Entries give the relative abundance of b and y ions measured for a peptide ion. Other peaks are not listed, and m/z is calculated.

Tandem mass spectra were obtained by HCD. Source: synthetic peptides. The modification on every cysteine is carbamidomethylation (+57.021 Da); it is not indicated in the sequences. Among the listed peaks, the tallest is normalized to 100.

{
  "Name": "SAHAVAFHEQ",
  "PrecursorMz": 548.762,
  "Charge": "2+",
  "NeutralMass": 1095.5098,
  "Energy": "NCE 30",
  "peakList": {"147.076": [21, "y1"], "159.076": [5, "b2"], "276.119": [9, "y2"], "296.135": [50, "b3"], "367.172": [34, "b4"], "411.206": [26, "b8++"], "413.178": [21, "y3"], "466.241": [15, "b5"], "469.728": [100, "y8++"], "475.728": [30, "b9++"], "505.246": [8, "y9++"], "537.278": [12, "b6"], "560.246": [9, "y4"], "631.283": [22, "y5"], "684.346": [16, "b7"], "730.352": [31, "y6"], "801.389": [41, "y7"], "821.405": [6, "b8"], "938.448": [5, "y8"], "950.448": [4, "b9"]}
}

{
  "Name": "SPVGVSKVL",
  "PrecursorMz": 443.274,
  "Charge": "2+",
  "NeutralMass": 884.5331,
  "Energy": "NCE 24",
  "peakList": {"132.102": [24, "y1"], "185.092": [42, "b2"], "231.170": [11, "y2"], "284.160": [32, "b3"], "328.192": [7, "b7++"], "341.182": [12, "b4"], "351.231": [17, "y7++"], "359.265": [4, "y3"], "377.727": [15, "b8++"], "399.758": [59, "y8++"], "440.250": [15, "b5"], "446.297": [20, "y4"], "527.282": [5, "b6"], "545.366": [13, "y5"], "602.387": [100, "y6"], "655.377": [26, "b7"], "701.456": [50, "y7"], "754.446": [29, "b8"], "798.508": [1, "y8"]}
}

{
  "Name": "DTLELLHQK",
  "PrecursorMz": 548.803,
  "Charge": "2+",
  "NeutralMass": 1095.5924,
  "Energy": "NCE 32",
  "peakList": {"147.113": [13, "y1"], "217.082": [66, "b2"], "275.171": [28, "y2"], "319.703": [2, "y5++"], "330.166": [15, "b3"], "384.224": [5, "y6++"], "412.230": [63, "y3"], "440.766": [47, "y7++"], "459.209": [28, "b4"], "491.290": [14, "y8++"], "525.314": [46, "y4"], "572.293": [11, "b5"], "638.398": [77, "y5"], "685.377": [4, "b6"], "767.441": [100, "y6"], "822.436": [6, "b7"], "880.525": [53, "y7"], "950.494": [3, "b8"]}
}

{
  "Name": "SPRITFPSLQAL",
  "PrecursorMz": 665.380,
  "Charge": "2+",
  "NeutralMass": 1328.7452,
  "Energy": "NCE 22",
  "peakList": {"132.102": [3, "y1"], "203.139": [13, "y2"], "331.198": [11, "y3"], "341.193": [1, "b3"], "400.227": [2, "b7++"], "443.743": [3, "b8++"], "444.282": [2, "y4"], "454.277": [2, "b4"], "500.285": [12, "b9++"], "555.325": [16, "b5"], "564.314": [72, "b10++"], "599.833": [100, "b11++"], "628.366": [28, "y6"], "702.393": [43, "b6"], "775.435": [6, "y7"], "799.446": [1, "b7"], "886.478": [10, "b8"], "999.562": [28, "b9"], "1127.621": [17, "b10"], "1198.658": [2, "b11"]}
}

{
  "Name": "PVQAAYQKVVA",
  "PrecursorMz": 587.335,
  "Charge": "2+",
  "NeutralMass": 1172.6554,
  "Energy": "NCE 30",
  "peakList": {"189.123": [29, "y2"], "197.128": [54, "b2"], "325.187": [60, "b3"], "396.224": [26, "b4"], "416.287": [14, "y4"], "443.743": [18, "b8++"], "467.261": [27, "b5"], "489.274": [7, "y9++"], "493.277": [100, "b9++"], "542.811": [34, "b10++"], "544.345": [5, "y5"], "630.325": [24, "b6"], "707.409": [12, "y6"], "758.383": [33, "b7"], "778.446": [13, "y7"], "849.483": [18, "y8"], "886.478": [20, "b8"], "977.541": [25, "y9"], "985.547": [22, "b9"]}
}

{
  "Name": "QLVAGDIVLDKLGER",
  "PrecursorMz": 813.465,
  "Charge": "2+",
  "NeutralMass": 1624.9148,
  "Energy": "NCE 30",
  "peakList": {"175.119": [12, "y1"], "242.150": [66, "b2"], "341.218": [54, "b3"], "361.183": [15, "y3"], "412.255": [10, "b4"], "474.267": [12, "y4"], "521.816": [7, "y9++"], "579.330": [5, "y10++"], "584.304": [10, "b6"], "602.362": [41, "y5"], "607.841": [12, "y11++"], "643.359": [32, "y12++"], "692.893": [51, "y13++"], "697.388": [7, "b7"], "717.389": [22, "y6"], "749.435": [12, "y14++"], "796.456": [7, "b8"], "830.473": [41, "y7"], "929.541": [56, "y8"], "1042.625": [37, "y9"], "1157.652": [17, "y10"], "1214.674": [80, "y11"], "1285.711": [100, "y12"], "1384.779": [59, "y13"]}
}

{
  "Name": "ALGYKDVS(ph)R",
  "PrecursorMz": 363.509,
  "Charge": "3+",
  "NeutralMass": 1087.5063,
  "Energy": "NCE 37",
  "peakList": {"175.119": [100, "y1"], "185.128": [46, "b2"], "242.150": [5, "b3"], "424.189": [18, "y6++"]}
}

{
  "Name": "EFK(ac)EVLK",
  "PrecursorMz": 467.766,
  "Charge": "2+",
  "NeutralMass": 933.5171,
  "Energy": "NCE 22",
  "peakList": {"147.113": [65, "y1"], "260.197": [50, "y2"], "277.118": [5, "b2"], "329.710": [34, "y5++"], "359.265": [39, "y3"], "403.245": [11, "y6++"], "447.224": [3, "b3"], "488.308": [100, "y4"], "658.413": [54, "y5"], "675.335": [3, "b5"], "788.419": [3, "b6"], "805.482": [4, "y6"]}
}